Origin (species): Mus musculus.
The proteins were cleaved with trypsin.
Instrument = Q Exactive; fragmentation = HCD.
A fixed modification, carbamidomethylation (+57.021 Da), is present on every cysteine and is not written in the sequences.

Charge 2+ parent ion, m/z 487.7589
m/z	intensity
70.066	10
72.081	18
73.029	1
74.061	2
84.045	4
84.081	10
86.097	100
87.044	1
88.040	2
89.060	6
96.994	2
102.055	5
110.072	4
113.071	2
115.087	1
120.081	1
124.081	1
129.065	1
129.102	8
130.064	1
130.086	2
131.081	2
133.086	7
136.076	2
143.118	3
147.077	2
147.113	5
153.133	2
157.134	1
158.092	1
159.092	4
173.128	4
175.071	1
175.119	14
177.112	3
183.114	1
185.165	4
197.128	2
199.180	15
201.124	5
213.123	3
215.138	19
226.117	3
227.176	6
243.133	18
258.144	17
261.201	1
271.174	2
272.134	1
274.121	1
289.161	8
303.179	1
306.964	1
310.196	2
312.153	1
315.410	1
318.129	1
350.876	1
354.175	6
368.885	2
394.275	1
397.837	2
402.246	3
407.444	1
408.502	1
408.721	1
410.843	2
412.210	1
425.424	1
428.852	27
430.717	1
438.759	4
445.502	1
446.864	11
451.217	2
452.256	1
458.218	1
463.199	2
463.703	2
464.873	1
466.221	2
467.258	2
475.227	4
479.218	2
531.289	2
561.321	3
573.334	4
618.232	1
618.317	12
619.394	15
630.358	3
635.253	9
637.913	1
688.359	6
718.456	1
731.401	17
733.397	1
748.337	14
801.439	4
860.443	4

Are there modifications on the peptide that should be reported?
No modification to report.

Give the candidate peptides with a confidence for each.
LILCADNR
Assignment confidence: confident, 98%

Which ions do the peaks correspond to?
| m/z | ion |
|---|---|
| 86.097 | imm L/I |
| 88.040 | imm D |
| 158.092 | y1-NH3 |
| 175.119 | y1 |
| 199.180 | a2 |
| 227.176 | b2 |
| 272.134 | y2-NH3 |
| 289.161 | y2 |
| 318.129 | y5^2+ |
| 475.227 | y4 |
| 618.232 | y5-NH3 |
| 635.253 | y5 |
| 748.337 | y6 |
Probable second peptide in the scan: IEISELNR (2+, m/z 487.27): b2 243.133, y3 402.246, y4 531.289, y5 618.317, y6 731.401, y7 860.443